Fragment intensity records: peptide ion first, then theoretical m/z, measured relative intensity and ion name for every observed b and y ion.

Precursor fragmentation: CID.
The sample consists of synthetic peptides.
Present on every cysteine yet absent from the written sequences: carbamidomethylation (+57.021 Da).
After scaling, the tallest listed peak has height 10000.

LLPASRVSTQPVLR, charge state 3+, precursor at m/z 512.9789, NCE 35
655.881 10000 [y12²⁺]
227.175 943 [b2]
712.423 229 [y13²⁺]
484.324 173 [y4]
527.306 131 [b10²⁺]
607.354 109 [y11²⁺]
571.836 101 [y10²⁺]
713.430 88 [y6]
638.398 64 [b6]
528.320 43 [y9²⁺]
357.219 40 [y6²⁺]
400.735 40 [y7²⁺]
369.237 38 [b7²⁺]
681.909 38 [b13²⁺]
395.265 36 [b4]
800.462 27 [y7]
463.277 24 [b9²⁺]
737.467 23 [b7]
324.228 22 [b3]
242.666 22 [y4²⁺]
824.499 16 [b8]
175.119 15 [y1]
387.271 14 [y3]
450.269 11 [y8²⁺]
288.203 7 [y2]
899.531 7 [y8]
306.695 4 [y5²⁺]
625.367 4 [b12²⁺]
575.833 2 [b11²⁺]
194.139 2 [y3²⁺]

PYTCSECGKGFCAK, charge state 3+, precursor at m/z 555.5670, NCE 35
702.789 10000 [y12²⁺]
784.321 3625 [y13²⁺]
652.265 1558 [y11²⁺]
582.270 889 [y5]
261.123 767 [b2]
572.250 591 [y10²⁺]
528.734 362 [y9²⁺]
759.794 316 [b13²⁺]
767.387 309 [y7]
362.171 244 [b3]
738.276 181 [b6]
927.418 164 [y8]
710.365 160 [y6]
522.202 152 [b4]
384.197 136 [y7²⁺]
1143.492 124 [y10]
378.181 123 [y3]
644.260 95 [b11²⁺]
542.215 89 [b9²⁺]
218.150 83 [y2]
609.234 65 [b5]
355.686 60 [y6²⁺]
898.307 55 [b7]
724.276 49 [b12²⁺]
464.212 45 [y8²⁺]
955.328 45 [b8]
1056.460 42 [y9]
570.726 34 [b10²⁺]
291.639 20 [y5²⁺]
263.128 20 [y4²⁺]
1303.523 13 [y11]
1083.423 12 [b9]
189.594 4 [y3²⁺]
1287.513 4 [b11]
1140.445 1 [b10]
1404.570 1 [y12]

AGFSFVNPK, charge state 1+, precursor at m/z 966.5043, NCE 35
723.346 10000 [b7]
358.208 9678 [y3]
691.377 5039 [y6]
457.277 4832 [y4]
604.345 4578 [y5]
609.303 4517 [b6]
510.235 3296 [b5]
838.446 2698 [y7]
820.399 2368 [b8]
895.467 681 [y8]
363.166 679 [b4]
276.134 143 [b3]

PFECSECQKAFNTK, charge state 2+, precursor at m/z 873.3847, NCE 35
751.324 10000 [y12²⁺]
580.309 8208 [y5]
509.272 6558 [y4]
996.493 5879 [y8]
1212.568 5552 [y10]
1372.598 5210 [y11]
708.404 5103 [y6]
1237.498 4939 [b10]
534.202 4888 [b4]
1166.460 3757 [b9]
374.171 3687 [b3]
750.276 3660 [b6]
1384.566 3447 [b11]
1125.536 3423 [y9]
362.203 2484 [y3]
1498.609 2448 [b12]
686.803 2397 [y11²⁺]
749.808 2015 [b12²⁺]
1501.641 2010 [y12]
1038.366 1986 [b8]
800.332 1887 [b13²⁺]
621.234 1810 [b5]
836.462 1677 [y7]
563.271 1245 [y9²⁺]
692.787 1202 [b11²⁺]
910.307 953 [b7]
1648.709 392 [y13]
248.160 294 [y2]
1599.657 189 [b13]
245.128 84 [b2]

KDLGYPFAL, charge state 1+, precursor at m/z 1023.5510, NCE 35
577.298 10000 [b5]
892.456 7852 [b8]
447.260 3135 [y4]
821.419 3013 [b7]
610.324 1126 [y5]
780.429 948 [y7]
674.351 487 [b6]
895.456 407 [y8]
667.345 264 [y6]
357.213 252 [b3]
414.235 146 [b4]
350.207 76 [y3]

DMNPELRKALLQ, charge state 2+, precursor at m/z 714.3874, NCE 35
656.874 10000 [y11²⁺]
534.332 5679 [y9²⁺]
1067.657 3538 [y9]
641.353 2224 [b11²⁺]
591.354 2126 [y10²⁺]
1168.614 1649 [b10]
1055.530 1327 [b9]
841.562 1270 [y7]
1281.698 1058 [b11]
984.493 1046 [b8]
728.478 875 [y6]
584.811 870 [b10²⁺]
856.398 737 [b7]
260.160 724 [y2]
247.075 611 [b2]
361.118 610 [b3]
572.377 498 [y5]
1181.700 393 [y10]
970.604 392 [y8]
700.297 381 [b6]
528.269 311 [b9²⁺]
421.285 244 [y7²⁺]
373.245 239 [y3]
444.282 228 [y4]
587.213 226 [b5]
458.170 109 [b4]
492.750 92 [b8²⁺]
485.806 78 [y8²⁺]

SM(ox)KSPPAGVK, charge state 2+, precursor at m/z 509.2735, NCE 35
655.377 10000 [y7]
568.345 8247 [y6]
783.472 6284 [y8]
450.202 3931 [b4]
392.240 2676 [y8²⁺]
235.075 2617 [b2]
363.170 2288 [b3]
871.434 1777 [b9]
471.293 1025 [y5]
465.758 823 [y9²⁺]
374.240 739 [y4]
436.221 732 [b9²⁺]
715.344 523 [b7]
303.203 484 [y3]
358.176 395 [b7²⁺]
236.150 314 [y5²⁺]
246.181 302 [y2]
772.366 262 [b8]
147.113 217 [y1]
644.307 199 [b6]
547.254 186 [b5]
274.131 35 [b5²⁺]
328.192 31 [y7²⁺]

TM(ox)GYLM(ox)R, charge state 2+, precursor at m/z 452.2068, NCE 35
655.323 10000 [y5]
175.119 5869 [y1]
729.295 4487 [b6]
249.090 1732 [b2]
469.175 1580 [b4]
435.238 1531 [y3]
401.683 1125 [y6²⁺]
598.302 726 [y4]
322.154 496 [y2]
582.259 434 [b5]
306.112 335 [b3]
802.359 175 [y6]
328.165 27 [y5²⁺]
299.655 18 [y4²⁺]

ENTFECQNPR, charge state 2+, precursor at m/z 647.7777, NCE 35
674.304 10000 [y5]
803.346 8652 [y6]
272.172 8125 [y2]
386.215 7222 [y3]
514.273 3367 [y4]
950.415 2856 [y7]
526.235 2795 [y8²⁺]
621.251 2695 [b5]
1023.384 2113 [b8]
1051.463 2015 [y8]
475.711 1814 [y7²⁺]
909.341 920 [b7]
345.140 498 [b3]
781.282 461 [b6]
244.093 439 [b2]
583.256 434 [y9²⁺]
492.209 348 [b4]
402.177 138 [y6²⁺]
1120.436 76 [b9]
337.656 34 [y5²⁺]

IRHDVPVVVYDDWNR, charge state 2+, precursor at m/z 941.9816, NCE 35
1361.685 10000 [y11]
1293.695 8931 [b11]
1408.722 8740 [b12]
522.278 8057 [b4]
1262.616 7622 [y10]
475.241 7432 [y3]
590.268 6704 [y4]
621.347 2864 [b5]
1613.771 2225 [y13]
916.536 1339 [b8]
1476.712 1292 [y12]
1015.605 1237 [b9]
868.358 876 [y6]
967.427 858 [y7]
817.468 780 [b7]
1708.844 710 [b14]
1066.495 671 [y8]
1178.668 603 [b10]
705.295 527 [y5]
885.440 393 [y14²⁺]
270.192 344 [b2]
807.389 325 [y13²⁺]
407.251 287 [b3]
1165.564 262 [y9]
797.904 172 [b13²⁺]
1594.801 168 [b13]
647.351 151 [b11²⁺]
854.926 126 [b14²⁺]
409.238 113 [b7²⁺]
289.162 94 [y2]
718.399 92 [b6]
508.306 62 [b9²⁺]
681.346 20 [y11²⁺]
484.217 9 [y7²⁺]
583.285 8 [y9²⁺]